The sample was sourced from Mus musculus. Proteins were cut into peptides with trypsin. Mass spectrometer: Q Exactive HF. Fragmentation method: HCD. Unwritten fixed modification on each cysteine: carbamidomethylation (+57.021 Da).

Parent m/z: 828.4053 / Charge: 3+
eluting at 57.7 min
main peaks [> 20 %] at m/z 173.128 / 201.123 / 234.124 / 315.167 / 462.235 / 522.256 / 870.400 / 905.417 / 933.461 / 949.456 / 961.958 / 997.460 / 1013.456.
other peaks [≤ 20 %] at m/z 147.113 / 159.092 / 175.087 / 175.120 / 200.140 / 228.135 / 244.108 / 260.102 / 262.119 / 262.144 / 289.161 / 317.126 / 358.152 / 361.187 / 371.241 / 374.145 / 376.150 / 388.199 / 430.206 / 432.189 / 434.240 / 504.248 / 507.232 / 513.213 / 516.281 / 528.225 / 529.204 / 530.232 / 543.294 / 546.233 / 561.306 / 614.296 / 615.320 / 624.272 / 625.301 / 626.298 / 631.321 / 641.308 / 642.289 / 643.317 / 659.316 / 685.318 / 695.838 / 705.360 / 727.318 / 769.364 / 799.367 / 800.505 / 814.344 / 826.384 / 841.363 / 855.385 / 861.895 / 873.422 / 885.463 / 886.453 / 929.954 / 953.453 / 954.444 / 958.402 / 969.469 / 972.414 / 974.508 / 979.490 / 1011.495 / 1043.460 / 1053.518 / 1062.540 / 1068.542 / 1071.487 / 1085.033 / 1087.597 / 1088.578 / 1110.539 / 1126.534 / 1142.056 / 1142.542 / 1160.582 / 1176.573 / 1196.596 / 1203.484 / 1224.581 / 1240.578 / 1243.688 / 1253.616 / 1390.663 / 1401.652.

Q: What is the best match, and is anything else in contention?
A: SLNFVLSANM[Oxidation]HGGAVVANYPYDK - confident

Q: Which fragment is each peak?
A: 147.113: y1; 262.144: y2; 522.256: y4; 685.318: y5; 799.367: y6; 870.400: y7; 969.469: y8; 1068.542: y9; 1196.596: y11; 1253.616: y12; 1390.663: y13; 695.838: y13^2; 769.364: y14^2; 826.384: y15^2; 861.895: y16^2; 905.417: y17^2; 961.958: y18^2; 1011.495: y19^2; 1085.033: y20^2; 1142.056: y21^2; 201.123: b2; 315.167: b3; 462.235: b4; 561.306: b5; 504.248: y4-H2O; 873.422: y17-CH4SO^2; 929.954: y18-CH4SO^2; 953.453: y18-NH3^2; 979.490: y19-CH4SO^2; 543.294: b5-H2O; 173.128: a2; 434.240: a4; 228.135: internal GAV; 361.187: internal NFV; 376.150: internal PYD

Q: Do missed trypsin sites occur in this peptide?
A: Missed sites: 0.

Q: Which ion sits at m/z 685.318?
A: m/z 685.318 corresponds to y5, i.e. the last 5 residues (YPYDK), charge 1+.